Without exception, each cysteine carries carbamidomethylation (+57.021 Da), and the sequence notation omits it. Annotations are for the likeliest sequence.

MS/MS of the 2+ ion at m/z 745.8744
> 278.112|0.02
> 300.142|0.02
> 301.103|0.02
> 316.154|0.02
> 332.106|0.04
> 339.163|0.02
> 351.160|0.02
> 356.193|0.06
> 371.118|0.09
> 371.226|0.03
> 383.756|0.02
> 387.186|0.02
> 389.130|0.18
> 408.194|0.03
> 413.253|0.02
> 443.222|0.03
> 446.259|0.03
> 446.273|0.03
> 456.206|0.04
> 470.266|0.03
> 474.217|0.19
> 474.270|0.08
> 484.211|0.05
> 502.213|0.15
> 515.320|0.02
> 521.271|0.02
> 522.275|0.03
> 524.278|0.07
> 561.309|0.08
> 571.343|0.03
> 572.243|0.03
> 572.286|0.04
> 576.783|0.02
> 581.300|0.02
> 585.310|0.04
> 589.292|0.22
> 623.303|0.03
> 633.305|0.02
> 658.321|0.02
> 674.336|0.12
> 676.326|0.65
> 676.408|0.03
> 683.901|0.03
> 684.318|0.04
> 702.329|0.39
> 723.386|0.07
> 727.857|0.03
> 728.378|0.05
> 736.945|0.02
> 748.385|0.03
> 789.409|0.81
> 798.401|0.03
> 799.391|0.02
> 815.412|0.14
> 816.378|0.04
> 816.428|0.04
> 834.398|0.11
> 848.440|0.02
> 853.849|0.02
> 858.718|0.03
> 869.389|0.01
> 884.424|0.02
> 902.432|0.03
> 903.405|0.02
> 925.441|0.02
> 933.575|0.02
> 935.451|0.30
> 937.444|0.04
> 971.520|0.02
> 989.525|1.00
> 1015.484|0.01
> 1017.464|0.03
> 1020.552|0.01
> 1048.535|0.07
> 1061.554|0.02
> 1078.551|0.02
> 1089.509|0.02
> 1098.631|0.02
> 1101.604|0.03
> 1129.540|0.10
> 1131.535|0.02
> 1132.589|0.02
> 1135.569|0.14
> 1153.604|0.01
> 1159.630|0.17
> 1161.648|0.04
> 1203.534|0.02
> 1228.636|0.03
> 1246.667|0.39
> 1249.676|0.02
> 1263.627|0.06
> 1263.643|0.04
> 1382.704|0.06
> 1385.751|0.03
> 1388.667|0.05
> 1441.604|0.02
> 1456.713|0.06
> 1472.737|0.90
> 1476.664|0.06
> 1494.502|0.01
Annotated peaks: y4 474.270 | y5 +D 589.292 | y6 +S 676.326 | y7 +L 789.409 | y8 +K[Lactyl] 989.525 | y10 +GI 1159.630 | y11 +S 1246.667 | b3 +DES 332.106 | b4 +G 389.130 | b5 +I 502.213 | b6 +K[Lactyl] 702.329 | b7 +L 815.412 | b9 +SD 1017.464 | b11 +AD 1203.534 | y6-H2O 658.321 | y8-H2O 971.520 | b4-H2O 371.118 | b6-H2O 684.318 | a5 474.217 | a6 674.336 | internal GIK[Lactyl] 371.226 | internal ESGI 387.186
Sequences that fit:
- DESGIK[Lactyl]LSDADLR, probability 90%
Modifications: lactylation on K6
Formula: C61H103N17O26
Theoretical neutral mass: 1489.7260 Da
Explained intensity: 56%
Protein match: Cytochrome P450 4B1 (Cyp4b1, Q64462)
Residues: 294-306
Species: Mus musculus

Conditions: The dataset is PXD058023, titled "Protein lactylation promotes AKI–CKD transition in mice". Sample species: Mus musculus. Sample details: material: kidney. The protease used was trypsin. The instrument used was timsTOF Pro. Fragment m/z values are singly charged equivalents where a charge could be assigned, and as recorded otherwise.